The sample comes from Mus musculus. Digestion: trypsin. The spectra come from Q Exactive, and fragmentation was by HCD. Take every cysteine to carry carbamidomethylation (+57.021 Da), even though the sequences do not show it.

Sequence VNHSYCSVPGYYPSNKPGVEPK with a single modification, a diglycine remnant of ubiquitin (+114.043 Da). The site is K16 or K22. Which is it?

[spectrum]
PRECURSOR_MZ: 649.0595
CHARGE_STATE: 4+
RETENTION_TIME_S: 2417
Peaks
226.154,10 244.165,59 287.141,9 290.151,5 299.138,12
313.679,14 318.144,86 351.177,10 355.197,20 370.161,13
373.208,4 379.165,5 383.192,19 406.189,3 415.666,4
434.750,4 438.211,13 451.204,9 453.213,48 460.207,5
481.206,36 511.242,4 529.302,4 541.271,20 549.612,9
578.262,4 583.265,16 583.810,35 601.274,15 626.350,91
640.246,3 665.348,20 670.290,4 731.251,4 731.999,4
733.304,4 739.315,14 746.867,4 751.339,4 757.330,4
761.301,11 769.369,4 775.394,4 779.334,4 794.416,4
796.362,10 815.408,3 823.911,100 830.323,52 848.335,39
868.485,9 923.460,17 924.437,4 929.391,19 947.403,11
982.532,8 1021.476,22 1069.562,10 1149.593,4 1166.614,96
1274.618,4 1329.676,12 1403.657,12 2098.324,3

The modification must be on K16, not on K22, to fit y2+ at 244.165, y6++ at 313.679 and y6+ at 626.350. VNHSYCSVPGYYPSNK(gg)PGVEPK, with K16 as the site.

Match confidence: secure
Peak labels: y2+ at 244.17, y3+ at 373.21, y5+ at 529.30, y6+ at 626.35, y6++ at 313.68, y7+ at 868.49, y7++ at 434.75, y8+ at 982.53, y9+ at 1069.56, y10+ at 1166.61, y10++ at 583.81, y11+ at 1329.68, y11++ at 665.35, y12++ at 746.87, y13++ at 775.39, y14++ at 823.91, y14+++ at 549.61, b3+ at 351.18, b4+ at 438.21, b5+ at 601.27, b6+ at 761.30, b7+ at 848.34, b8+ at 947.40, y2-H2O+ at 226.15, y3-H2O+ at 355.20, y10-NH3+ at 1149.59, y14-NH3++ at 815.41, b5-H2O+ at 583.27, b7-H2O+ at 830.32, b7-H2O++ at 415.67, b8-H2O+ at 929.39, a6+ at 733.30, internal-PGY at 318.14, internal-PGVE at 383.19, internal-PGYY at 481.21, internal-PSNK(gg) at 541.27, internal-PGYYP at 578.26